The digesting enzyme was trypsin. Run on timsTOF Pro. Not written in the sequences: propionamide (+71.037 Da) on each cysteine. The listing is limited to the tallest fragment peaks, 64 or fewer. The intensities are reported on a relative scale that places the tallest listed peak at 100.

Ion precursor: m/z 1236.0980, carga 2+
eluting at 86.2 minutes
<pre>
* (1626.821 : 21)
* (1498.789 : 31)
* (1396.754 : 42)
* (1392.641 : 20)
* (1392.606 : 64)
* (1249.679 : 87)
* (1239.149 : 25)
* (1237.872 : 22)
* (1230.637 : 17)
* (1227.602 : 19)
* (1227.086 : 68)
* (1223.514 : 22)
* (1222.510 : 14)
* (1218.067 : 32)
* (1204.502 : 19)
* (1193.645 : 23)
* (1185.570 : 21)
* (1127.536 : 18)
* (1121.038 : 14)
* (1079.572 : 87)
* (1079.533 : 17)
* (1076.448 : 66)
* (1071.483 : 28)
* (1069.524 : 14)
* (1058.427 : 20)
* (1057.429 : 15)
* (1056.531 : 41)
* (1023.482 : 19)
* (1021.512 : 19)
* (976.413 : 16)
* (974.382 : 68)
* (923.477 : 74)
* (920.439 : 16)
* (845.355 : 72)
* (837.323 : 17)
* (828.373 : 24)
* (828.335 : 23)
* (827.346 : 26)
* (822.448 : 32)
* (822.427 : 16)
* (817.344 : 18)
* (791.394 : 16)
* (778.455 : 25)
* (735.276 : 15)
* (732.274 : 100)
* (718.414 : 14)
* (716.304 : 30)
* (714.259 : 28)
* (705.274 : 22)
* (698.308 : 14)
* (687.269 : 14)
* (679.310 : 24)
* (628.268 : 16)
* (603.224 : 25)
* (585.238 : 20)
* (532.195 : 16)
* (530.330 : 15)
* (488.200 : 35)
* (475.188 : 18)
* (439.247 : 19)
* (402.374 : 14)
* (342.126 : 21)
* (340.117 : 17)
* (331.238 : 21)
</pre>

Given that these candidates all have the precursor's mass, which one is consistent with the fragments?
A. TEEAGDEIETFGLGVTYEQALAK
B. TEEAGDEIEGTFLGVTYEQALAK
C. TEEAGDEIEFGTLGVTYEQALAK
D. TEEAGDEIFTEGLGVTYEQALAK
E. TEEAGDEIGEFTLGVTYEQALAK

Option A. Matches (b and y ions) = 18 for A, 15 for B, 15 for C, 16 for D and 14 for E.

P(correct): 0.99
Marked peaks:
331.238 y3
530.330 y5
822.427 y7
923.477 y8
1079.572 y10
1249.679 y12
1396.754 y13
1626.821 y15
1056.531 y20++
1121.038 y21++
1185.570 y22++
488.200 b5
603.224 b6
732.274 b7
845.355 b8
974.382 b9
1222.510 b11
1392.606 b13
342.126 b3-H2O
714.259 b7-H2O
827.346 b8-H2O
1057.429 b10-H2O
1204.502 b11-H2O
1227.086 prec-H2O++
1227.602 prec-NH3++